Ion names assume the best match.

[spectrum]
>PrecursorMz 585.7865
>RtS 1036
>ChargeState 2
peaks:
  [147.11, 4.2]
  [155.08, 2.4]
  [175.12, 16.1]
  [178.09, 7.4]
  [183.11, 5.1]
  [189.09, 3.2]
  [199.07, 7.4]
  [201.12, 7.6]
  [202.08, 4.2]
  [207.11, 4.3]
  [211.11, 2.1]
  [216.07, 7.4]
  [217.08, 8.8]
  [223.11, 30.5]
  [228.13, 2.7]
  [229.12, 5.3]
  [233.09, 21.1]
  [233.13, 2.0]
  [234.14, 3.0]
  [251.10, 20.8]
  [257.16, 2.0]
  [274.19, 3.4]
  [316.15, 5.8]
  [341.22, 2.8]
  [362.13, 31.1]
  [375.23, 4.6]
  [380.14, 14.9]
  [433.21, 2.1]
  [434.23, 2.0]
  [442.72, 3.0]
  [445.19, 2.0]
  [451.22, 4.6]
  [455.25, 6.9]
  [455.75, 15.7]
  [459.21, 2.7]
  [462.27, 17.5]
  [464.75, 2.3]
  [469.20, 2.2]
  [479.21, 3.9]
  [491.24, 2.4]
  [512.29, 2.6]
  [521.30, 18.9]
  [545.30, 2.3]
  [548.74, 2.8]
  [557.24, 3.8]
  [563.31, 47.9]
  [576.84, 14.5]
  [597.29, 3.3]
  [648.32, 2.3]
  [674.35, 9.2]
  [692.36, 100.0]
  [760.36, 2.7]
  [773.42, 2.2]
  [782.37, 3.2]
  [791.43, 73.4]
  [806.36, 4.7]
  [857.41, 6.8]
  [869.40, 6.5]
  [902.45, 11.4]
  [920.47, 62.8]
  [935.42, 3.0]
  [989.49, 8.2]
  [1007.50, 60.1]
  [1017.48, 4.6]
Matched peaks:
175.12,y1
274.19,y2
375.23,y3
462.27,y4
563.31,y5
692.36,y6
791.43,y7
920.47,y8
1007.50,y9
251.10,b2
380.14,b3
479.21,b4
257.16,y2-NH3
545.30,y5-H2O
674.35,y6-H2O
773.42,y7-H2O
902.45,y8-H2O
989.49,y9-H2O
233.09,b2-H2O
362.13,b3-H2O
223.11,a2
451.22,a4
183.11,int(TV-H2O)
189.09,int(TS)
199.07,int(SE-H2O)
201.12,int(TV)
211.11,int(EV-H2O)
217.08,int(SE)
229.12,int(EV)
316.15,int(SEV)
445.19,int(SEVE)
459.21,int(EVET)
ID: YSEVETSTVR, secure, 99%
Modified residues: none | Precursor mass error: +1.7 ppm | Explained intensity: 79% | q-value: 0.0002 | Neutral mass: 1169.558 Da | Order not fixed by the main ion series: none

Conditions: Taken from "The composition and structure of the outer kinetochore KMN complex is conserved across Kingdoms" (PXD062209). The sample was sourced from Arabidopsis thaliana. Recorded for this sample: material: cell suspension culture; extract: GSrhino affinity purification, on-bead digest. Digestion: trypsin. Data acquired on Q Exactive.